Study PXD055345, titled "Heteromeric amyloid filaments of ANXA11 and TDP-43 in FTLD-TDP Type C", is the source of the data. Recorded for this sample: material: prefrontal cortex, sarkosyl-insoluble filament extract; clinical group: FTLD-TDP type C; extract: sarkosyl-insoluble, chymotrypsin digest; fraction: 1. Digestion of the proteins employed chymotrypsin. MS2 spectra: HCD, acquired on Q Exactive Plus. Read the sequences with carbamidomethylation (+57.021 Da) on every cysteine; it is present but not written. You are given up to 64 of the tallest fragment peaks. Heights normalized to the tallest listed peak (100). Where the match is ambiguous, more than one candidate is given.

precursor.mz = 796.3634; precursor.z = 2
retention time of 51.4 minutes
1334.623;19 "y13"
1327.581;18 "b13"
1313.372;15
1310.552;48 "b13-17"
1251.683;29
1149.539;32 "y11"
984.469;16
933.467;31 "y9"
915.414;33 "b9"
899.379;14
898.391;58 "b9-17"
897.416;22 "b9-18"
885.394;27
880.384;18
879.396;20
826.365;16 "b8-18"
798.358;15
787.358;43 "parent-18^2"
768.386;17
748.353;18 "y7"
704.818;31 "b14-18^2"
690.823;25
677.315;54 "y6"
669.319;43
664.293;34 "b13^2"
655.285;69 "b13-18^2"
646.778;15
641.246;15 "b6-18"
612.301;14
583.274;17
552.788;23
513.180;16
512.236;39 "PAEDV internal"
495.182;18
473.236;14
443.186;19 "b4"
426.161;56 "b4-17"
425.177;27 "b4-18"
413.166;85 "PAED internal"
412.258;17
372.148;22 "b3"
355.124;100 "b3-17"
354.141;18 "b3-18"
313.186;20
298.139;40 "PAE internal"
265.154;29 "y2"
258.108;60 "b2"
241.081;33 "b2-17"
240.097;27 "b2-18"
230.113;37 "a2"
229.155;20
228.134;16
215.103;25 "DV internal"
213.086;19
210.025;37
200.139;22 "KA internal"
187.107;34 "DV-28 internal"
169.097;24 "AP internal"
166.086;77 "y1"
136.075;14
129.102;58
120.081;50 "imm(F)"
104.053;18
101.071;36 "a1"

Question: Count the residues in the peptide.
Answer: The peptide has 15 residues.

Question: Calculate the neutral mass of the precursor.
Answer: Multiplying (m/z − 1.00728) by 2 gives a neutral mass of 1590.712 Da.

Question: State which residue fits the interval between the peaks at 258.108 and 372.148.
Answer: Delta = 114.040; match: asparagine (N) (residue mass 114.043).

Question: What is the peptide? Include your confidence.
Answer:
* QENASEGKAPAEDVF: 0.99

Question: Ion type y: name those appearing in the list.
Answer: y1, y2, y6, y7, y9, y11 and y13.

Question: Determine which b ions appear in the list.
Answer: b2, b3, b4, b9 and b13.

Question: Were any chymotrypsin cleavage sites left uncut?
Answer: Missed cleavages: none.

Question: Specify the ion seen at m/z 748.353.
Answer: The signal at m/z 748.353 is annotated y7: the last 7 residues (APAEDVF), charge 1+.